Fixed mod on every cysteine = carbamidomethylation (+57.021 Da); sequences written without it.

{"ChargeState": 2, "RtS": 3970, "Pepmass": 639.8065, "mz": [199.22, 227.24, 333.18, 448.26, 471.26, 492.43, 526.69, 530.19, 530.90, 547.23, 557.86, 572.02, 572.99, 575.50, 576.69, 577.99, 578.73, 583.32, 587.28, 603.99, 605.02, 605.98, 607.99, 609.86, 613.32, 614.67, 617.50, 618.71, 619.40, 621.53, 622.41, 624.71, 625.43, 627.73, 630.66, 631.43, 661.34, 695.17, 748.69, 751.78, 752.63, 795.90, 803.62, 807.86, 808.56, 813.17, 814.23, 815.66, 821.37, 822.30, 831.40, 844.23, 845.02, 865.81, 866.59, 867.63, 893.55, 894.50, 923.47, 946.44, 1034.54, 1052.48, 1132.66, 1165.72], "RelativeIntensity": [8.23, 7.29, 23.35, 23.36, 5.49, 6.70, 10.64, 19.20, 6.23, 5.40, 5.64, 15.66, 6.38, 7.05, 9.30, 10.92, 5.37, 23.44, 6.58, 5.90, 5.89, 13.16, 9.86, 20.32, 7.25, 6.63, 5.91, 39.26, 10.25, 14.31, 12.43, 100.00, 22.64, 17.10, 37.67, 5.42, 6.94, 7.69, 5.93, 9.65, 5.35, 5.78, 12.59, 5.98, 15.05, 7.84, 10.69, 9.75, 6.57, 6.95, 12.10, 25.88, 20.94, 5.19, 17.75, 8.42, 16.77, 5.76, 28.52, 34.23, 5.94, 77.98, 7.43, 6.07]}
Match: ILEDM[+15.9949]NVDWK
Chance of being right: 0.99
Molecular formula: C56H87N13O19S
Precursor error: +1.8 ppm
Bond coverage: 9 of 9
Protein: Putative dipeptidase SAV1751 (SAV1751, Q7A2R1)
Location: 129-138
Species: Staphylococcus aureus
Measured neutral mass: 1277.598 Da
Ion assignments:
ion	m/z
a2	199.22
b2	227.24
y2	333.18
y3	448.26
b4	471.26
y8++	526.69
y4	547.23
y9++	583.32
precursor-H2O++	630.66
y5	661.34
b7	831.40
y7	923.47
b8	946.44
y8-H2O	1034.54
y8	1052.48
b9	1132.66

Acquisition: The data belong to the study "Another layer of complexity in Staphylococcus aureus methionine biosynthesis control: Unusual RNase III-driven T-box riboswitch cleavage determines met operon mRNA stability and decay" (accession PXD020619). The biological material was derived from Staphylococcus aureus subsp. aureus str. Newman. Peptides were generated by digestion with trypsin. Fragmentation was done with CID. Fragment masses are of low resolution, good to about 0.5 m/z.